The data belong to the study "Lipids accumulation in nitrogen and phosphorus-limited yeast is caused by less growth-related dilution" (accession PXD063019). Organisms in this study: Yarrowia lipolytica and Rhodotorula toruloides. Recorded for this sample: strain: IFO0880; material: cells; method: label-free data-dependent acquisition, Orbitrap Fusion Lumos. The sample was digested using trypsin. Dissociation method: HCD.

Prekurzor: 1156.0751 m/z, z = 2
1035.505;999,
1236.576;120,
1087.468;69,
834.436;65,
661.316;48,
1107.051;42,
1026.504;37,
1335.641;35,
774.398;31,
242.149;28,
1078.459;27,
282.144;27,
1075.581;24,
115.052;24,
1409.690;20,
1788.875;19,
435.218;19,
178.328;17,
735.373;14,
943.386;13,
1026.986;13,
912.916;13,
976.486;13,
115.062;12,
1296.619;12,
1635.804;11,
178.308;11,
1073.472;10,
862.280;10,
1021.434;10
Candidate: IQPPSPEQVVPYSDLPESSNK
How sure: 90%
Mods: none; Molecular formula: C102H159N25O36; Matched intensity: 78%; Stretches of unproven order: I1-Q2, P3-S5, P6-V9, P11-D14, P16-E17, S18-K21
What each peak is: 435.218 (y4); 661.316 (y6); 774.398 (y7); 1236.576 (y11); 1335.641 (y12); 1788.875 (y16); 1035.505 (y19^2); 242.149 (b2); 1075.581 (b10); 1026.504 (y19-18^2); 1026.986 (y19-17^2); 282.144 (int. PPS)